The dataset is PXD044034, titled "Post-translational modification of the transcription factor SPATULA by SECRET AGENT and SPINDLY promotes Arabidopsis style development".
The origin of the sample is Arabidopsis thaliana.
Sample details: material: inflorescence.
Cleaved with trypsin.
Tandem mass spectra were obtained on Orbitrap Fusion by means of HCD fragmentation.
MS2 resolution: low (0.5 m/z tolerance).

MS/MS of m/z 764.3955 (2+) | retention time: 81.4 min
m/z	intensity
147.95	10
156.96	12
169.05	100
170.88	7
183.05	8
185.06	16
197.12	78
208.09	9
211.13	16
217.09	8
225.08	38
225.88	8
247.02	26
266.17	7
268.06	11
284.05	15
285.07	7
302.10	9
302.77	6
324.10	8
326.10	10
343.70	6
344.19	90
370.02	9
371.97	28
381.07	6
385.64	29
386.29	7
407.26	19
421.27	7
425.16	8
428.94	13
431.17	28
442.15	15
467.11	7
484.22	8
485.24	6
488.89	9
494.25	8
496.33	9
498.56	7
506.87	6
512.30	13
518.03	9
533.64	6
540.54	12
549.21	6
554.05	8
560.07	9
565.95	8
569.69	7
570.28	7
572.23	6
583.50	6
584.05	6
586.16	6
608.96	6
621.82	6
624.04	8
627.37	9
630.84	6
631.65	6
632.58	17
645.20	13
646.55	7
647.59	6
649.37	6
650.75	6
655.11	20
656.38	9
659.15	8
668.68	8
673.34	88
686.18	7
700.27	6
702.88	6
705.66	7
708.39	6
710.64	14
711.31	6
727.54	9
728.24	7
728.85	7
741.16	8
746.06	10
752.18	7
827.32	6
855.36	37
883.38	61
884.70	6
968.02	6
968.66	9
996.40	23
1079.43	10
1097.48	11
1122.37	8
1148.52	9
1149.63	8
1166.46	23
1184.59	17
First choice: SHFGPFPLLTSPVE - 0.99
Mods: none
Elemental formula: C73H106N16O20
Error: -0.3 ppm
Share of listed intensity explained: 45%
Neutral mass: 1526.776 Da
Residues whose order the peaks leave open: S1-H2, P5-F6, P7-L8
Ion assignments: 147.95 = y1; 197.12 = a2; 225.08 = b2; 247.02 = y2; 326.10 = y3-H2O; 344.19 = y3 or a3; 371.97 = b3; 428.94 = b4; 431.17 = y4; 645.20 = y6 or a6; 655.11 = b6-H2O; 673.34 = b6; 752.18 = b7-H2O; 855.36 = y8; 883.38 = b8; 996.40 = b9; 1079.43 = b10-H2O; 1097.48 = b10; 1166.46 = b11-H2O; 1184.59 = b11